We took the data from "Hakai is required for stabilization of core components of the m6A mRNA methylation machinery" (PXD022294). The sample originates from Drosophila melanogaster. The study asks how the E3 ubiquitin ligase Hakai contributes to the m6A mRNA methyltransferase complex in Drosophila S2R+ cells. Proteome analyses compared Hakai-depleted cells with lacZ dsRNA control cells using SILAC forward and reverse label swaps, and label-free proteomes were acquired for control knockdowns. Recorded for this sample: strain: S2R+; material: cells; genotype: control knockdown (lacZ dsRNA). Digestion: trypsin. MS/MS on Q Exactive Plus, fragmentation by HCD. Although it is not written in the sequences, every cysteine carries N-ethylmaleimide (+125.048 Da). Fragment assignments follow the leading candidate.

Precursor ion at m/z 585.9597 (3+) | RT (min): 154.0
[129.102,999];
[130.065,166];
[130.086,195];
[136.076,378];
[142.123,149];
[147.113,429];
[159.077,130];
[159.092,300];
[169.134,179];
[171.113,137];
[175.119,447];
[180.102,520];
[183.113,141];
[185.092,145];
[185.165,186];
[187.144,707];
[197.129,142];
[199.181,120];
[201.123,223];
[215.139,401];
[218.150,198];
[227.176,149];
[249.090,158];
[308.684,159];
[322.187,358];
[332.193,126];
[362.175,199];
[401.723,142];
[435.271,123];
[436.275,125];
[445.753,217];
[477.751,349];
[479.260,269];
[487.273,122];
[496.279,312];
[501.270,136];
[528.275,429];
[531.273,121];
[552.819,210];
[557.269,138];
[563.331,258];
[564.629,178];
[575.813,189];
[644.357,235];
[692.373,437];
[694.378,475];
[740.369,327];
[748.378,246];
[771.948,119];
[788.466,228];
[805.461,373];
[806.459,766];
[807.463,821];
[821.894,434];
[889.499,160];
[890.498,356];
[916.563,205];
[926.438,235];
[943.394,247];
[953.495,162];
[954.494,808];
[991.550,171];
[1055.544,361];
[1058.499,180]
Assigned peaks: y1-H2O (129.102), y1-NH3 (130.086), y1 (147.113), W immonium (159.092), b2-CH4SO (197.129), y2-NH3 (201.123), y2 (218.150), y3 (332.193), y6-NH3^2 (362.175), y4 (479.260), b4 (531.273), prec-CH4SO^3 (564.629), b5 (644.357), y6 (740.369), y12^2 (748.378), y13^2 (821.894), y8 (926.438)
Best match: LM[+15.9949]NRLWGENFFNAK
Estimated confidence: confident
Molecular formula: C80H118N22O21S | Theoretical neutral mass: 1754.8563 Da | Matched intensity: 27% | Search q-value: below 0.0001 | Species: Drosophila melanogaster | Residues the ladder does not order: N3-R4, G7-E8, N9-F10